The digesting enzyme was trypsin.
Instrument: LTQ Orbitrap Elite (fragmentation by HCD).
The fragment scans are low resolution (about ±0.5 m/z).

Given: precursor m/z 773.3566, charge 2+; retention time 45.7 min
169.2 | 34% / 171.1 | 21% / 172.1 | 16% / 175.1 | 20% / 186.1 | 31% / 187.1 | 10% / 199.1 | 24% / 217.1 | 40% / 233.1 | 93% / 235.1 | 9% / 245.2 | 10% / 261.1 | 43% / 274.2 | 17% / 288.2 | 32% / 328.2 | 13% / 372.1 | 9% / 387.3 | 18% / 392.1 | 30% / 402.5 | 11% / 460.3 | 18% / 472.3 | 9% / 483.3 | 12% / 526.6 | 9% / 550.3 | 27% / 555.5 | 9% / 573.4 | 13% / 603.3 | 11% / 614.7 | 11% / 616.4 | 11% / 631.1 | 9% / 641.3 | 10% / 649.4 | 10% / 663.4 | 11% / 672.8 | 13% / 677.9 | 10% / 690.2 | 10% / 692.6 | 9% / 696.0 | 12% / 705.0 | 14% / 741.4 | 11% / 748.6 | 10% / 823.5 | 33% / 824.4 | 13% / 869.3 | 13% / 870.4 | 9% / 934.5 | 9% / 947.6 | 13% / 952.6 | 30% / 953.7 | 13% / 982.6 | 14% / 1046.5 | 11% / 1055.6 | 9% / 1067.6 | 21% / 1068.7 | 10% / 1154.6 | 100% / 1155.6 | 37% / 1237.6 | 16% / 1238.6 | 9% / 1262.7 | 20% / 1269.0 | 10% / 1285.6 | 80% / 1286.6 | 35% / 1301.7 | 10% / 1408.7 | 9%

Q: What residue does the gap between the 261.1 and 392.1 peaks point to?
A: That is a gap of 131.0, so it matches methionine (M) (residue mass 131.0).

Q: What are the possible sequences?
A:
1) M(ox)IMSDESWYIVR (0.95)

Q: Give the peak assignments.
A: {"175.1": "y1+", "274.2": "y2+", "387.3": "y3+", "550.3": "y4+", "823.5": "y6+", "952.6": "y7+", "1067.6": "y8+", "1154.6": "y9+", "1285.6": "y10+", "261.1": "b2+", "392.1": "b3+", "934.5": "y7-H2O+", "233.1": "a2+", "824.4": "y6+ 13C", "953.7": "y7+ 13C", "1068.7": "y8+ 13C", "1155.6": "y9+ 13C", "1286.6": "y10+ 13C"}

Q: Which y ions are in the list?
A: y1, y2, y3, y4, y6, y7, y8, y9 and y10.

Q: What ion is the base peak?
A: The identity of the m/z 1154.6 peak is y9+: the last 9 residues (SDESWYIVR), charge 1+.

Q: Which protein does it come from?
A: Transcription termination/antitermination protein NusG (nusG, B8I5B4, Ruminiclostridium cellulolyticum), residues 71 to 82.